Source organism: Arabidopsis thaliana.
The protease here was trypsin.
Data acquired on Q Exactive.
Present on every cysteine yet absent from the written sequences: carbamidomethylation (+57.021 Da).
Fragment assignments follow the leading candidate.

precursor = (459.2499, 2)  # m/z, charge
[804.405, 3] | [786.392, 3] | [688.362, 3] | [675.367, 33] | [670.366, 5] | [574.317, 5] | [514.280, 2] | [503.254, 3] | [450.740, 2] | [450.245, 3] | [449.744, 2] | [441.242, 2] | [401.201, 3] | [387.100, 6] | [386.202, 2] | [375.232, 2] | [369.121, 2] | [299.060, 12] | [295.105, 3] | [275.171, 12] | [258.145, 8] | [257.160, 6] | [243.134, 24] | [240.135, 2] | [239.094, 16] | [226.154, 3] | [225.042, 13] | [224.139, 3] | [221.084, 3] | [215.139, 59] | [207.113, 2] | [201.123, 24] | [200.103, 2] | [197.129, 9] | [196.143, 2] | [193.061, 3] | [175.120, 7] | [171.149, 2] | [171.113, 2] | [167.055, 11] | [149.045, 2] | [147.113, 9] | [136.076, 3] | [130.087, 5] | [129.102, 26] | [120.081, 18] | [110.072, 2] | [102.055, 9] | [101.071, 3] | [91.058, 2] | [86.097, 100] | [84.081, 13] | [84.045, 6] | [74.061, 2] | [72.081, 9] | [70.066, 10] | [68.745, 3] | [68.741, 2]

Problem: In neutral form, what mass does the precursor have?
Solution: 916.485 Da, i.e. (m/z − 1.00728) × 2.

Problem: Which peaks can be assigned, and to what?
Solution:
T immonium: 74.061
E-H2O immonium: 84.045
K-NH3 immonium: 84.081
L/I immonium: 86.097
Q immonium: 101.071
E immonium: 102.055
y1-H2O: 129.102
y1-NH3: 130.087
y1: 147.113
internal GL: 171.113
a2: 215.139
b2: 243.134
y2-H2O: 257.160
y2-NH3: 258.145
y2: 275.171
y3-H2O: 386.202
b4: 401.201
parent-H2O++: 450.245
parent-NH3++: 450.740
b5: 514.280
y5: 574.317
y6: 675.367
y7-H2O: 786.392
y7: 804.405

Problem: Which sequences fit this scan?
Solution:
1) LETGLEQK | 99%

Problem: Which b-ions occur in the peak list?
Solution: b2, b4 and b5.